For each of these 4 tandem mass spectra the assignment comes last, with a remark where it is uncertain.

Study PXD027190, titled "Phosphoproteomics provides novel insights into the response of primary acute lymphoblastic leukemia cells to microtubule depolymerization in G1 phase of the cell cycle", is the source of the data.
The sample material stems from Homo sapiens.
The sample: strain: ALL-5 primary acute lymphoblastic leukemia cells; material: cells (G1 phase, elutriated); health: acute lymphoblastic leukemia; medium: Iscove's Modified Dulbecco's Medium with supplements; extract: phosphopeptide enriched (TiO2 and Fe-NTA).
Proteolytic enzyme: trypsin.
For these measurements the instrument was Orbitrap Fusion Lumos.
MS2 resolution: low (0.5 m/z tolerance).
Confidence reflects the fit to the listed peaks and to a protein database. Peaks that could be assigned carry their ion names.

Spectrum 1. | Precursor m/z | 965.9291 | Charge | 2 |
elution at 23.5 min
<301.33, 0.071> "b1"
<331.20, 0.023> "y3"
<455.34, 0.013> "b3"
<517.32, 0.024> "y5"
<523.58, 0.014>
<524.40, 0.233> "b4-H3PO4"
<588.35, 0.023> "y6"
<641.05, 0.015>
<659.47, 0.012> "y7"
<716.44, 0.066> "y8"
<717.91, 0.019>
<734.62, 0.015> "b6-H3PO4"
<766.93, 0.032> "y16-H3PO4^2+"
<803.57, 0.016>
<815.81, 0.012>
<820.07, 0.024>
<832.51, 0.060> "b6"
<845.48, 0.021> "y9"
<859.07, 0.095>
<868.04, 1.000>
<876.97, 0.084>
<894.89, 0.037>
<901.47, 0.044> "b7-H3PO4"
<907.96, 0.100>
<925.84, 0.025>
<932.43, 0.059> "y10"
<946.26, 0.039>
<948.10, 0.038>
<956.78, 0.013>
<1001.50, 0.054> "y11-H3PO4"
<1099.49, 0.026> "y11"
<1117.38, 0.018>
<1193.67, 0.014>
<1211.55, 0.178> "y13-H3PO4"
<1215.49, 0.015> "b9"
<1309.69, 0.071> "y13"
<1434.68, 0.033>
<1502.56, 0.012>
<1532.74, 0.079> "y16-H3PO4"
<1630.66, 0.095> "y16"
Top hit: (+229.16)-APGS(+79.97)PLS(+79.97)SEGAAGEGVR (prob. 0.95)
Precursor mass error: -0.0 ppm; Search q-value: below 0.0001; From protein: CapZ-interacting protein (RCSD1, Q6JBY9); Protein positions: 213-229; Protein's organism: Homo sapiens; Measured neutral mass: 1929.844 Da

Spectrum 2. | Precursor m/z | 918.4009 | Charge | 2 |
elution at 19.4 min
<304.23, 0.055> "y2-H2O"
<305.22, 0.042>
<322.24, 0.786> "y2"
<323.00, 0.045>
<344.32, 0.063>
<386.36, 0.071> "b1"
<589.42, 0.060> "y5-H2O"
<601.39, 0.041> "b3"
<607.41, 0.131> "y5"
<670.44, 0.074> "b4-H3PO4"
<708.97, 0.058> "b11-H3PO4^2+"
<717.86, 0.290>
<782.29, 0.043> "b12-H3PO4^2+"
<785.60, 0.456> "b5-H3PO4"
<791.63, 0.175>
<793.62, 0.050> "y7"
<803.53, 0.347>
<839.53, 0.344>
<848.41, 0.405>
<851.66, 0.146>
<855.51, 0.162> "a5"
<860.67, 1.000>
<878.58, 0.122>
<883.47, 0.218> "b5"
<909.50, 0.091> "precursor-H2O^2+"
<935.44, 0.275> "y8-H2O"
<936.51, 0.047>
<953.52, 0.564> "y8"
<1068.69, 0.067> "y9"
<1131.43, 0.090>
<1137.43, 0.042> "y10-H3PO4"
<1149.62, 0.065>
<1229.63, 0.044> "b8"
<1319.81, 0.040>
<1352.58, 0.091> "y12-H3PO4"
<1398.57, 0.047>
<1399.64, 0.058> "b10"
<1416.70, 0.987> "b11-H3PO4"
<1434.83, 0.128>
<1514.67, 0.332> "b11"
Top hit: (+229.16)-RSQS(+79.97)DC(+57.02)GELGDFR (prob. 0.90); or (+229.16)-RS(+79.97)QSDC(+57.02)GELGDFR (prob. 0.10)
Precursor mass error: +0.0 ppm; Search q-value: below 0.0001; From protein: CapZ-interacting protein (RCSD1, Q6JBY9); Protein positions: 176-188; Protein's organism: Homo sapiens; Measured neutral mass: 1834.787 Da

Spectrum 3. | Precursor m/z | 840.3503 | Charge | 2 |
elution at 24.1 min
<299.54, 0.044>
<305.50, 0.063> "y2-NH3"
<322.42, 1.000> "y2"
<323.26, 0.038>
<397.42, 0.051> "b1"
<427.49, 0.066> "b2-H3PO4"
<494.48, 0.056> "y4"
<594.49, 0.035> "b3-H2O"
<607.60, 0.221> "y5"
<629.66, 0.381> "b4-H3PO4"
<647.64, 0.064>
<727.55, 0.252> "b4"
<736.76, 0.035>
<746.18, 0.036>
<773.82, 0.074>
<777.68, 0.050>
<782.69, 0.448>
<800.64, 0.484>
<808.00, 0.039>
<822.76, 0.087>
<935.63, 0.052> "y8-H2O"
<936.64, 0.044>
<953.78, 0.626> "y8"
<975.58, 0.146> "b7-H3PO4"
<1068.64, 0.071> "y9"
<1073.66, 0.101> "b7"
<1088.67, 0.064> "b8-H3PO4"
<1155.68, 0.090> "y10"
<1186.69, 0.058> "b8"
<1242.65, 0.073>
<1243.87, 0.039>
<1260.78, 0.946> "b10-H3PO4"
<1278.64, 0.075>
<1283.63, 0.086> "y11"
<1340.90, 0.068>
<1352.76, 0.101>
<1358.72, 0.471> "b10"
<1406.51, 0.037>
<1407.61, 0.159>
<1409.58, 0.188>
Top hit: (+229.16)-S(+79.97)QSDC(+57.02)GELGDFR (prob. 0.98)
Precursor mass error: -0.0 ppm; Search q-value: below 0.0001; From protein: CapZ-interacting protein (RCSD1, Q6JBY9); Protein positions: 177-188; Protein's organism: Homo sapiens; Measured neutral mass: 1678.686 Da

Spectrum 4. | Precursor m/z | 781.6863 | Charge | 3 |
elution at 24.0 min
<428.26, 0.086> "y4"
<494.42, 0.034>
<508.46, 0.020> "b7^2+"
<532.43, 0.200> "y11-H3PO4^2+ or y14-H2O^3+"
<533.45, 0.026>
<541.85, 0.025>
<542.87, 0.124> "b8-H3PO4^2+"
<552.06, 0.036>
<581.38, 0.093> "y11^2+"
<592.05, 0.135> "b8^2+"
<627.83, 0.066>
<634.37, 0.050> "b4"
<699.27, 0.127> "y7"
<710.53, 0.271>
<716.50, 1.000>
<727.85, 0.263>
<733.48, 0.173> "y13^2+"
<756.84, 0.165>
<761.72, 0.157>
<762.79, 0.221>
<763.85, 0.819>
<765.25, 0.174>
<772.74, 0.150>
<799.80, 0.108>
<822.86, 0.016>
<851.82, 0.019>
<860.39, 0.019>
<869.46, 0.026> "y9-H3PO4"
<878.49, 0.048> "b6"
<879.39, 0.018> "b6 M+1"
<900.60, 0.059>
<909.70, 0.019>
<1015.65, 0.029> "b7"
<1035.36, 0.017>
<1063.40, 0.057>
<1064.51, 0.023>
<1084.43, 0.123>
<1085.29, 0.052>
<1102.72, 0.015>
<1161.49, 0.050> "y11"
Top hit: (+229.16)-AM(+15.99)VSPFHS(+79.97)PPST(+79.97)PSSPGVR (prob. 0.55); or (+229.16)-AM(+15.99)VSPFHS(+79.97)PPS(+79.97)TPSSPGVR (prob. 0.25); or (+229.16)-AM(+15.99)VSPFHS(+79.97)PPSTPSS(+79.97)PGVR (prob. 0.10)
From protein: CapZ-interacting protein (RCSD1, Q6JBY9); Protein positions: 113-131; Protein's organism: Homo sapiens; Measured neutral mass: 2342.037 Da